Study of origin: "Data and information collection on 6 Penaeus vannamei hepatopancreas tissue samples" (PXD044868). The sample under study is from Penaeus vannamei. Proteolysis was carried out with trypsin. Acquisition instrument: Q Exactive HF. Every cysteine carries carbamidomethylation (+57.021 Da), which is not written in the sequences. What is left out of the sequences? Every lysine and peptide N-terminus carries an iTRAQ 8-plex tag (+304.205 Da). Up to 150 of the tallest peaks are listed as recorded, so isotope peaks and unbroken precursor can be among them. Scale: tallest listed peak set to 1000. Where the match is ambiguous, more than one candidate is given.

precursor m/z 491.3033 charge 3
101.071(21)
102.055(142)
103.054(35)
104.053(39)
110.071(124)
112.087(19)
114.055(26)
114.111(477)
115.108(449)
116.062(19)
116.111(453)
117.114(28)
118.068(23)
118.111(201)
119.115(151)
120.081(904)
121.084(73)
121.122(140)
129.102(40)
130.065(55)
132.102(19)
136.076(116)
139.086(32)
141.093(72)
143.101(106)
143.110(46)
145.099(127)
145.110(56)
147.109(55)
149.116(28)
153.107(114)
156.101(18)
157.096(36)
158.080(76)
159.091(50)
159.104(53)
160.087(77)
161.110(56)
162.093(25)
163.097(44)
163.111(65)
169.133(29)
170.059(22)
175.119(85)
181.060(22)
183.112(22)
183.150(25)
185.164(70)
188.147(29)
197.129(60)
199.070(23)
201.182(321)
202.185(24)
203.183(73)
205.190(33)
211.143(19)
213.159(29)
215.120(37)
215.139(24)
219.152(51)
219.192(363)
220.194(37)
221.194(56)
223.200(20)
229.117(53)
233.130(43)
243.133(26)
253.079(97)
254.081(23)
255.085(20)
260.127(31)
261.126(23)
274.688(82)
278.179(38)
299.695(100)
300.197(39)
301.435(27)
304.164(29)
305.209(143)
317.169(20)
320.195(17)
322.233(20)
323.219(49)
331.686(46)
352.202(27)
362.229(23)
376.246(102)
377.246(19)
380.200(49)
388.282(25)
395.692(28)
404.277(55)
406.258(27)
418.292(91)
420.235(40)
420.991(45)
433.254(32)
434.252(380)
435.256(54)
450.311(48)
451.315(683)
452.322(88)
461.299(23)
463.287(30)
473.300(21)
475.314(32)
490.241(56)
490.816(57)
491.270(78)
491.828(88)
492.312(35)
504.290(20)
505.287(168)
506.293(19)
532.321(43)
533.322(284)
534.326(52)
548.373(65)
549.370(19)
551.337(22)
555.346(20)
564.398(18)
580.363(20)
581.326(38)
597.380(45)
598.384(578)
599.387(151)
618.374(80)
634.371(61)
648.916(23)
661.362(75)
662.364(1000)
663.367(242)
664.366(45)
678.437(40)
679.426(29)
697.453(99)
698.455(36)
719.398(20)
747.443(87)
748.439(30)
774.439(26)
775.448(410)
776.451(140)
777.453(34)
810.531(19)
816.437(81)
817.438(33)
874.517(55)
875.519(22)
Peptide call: EVELVFK
Probability: 0.99
PTMs: only the fixed ones | Molecular formula: C55[13C]14H114N14[15N]2O18 | Intensity explained: 51% | Cleavages seen: 6 of 6 | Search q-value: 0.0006 | Species: Penaeus vannamei | Measured neutral mass: 1470.888 Da | Order taken from the database: none
Fragment annotation:
662.36 → b3+
451.32 → y1+
598.38 → y2+
114.11 → tag reporter
116.11 → tag reporter
115.11 → tag reporter
775.45 → b4+
434.25 → b1+
533.32 → b2+
663.37 → b3+ M+1
118.11 → tag reporter
119.12 → tag reporter
599.39 → y2+ M+1
305.21 → cleaved tag
102.06 → imm(E)
776.45 → b4+ M+1
121.12 → tag reporter
299.70 → y2++
697.45 → y3+
452.32 → y1+ M+1
185.16 → LV-CO internal
634.37 → a3+
874.52 → b5+
435.26 → b1+ M+1
229.12 → VE internal
534.33 → b2+ M+1
664.37 → b3+ M+2
300.20 → y2++ M+1
698.46 → y3+ M+1
777.45 → b4+ M+2
213.16 → LV internal
117.11 → tag reporter
406.26 → a1+
243.13 → EL internal
215.14 → EL-CO internal
875.52 → b5+ M+1
810.53 → y4+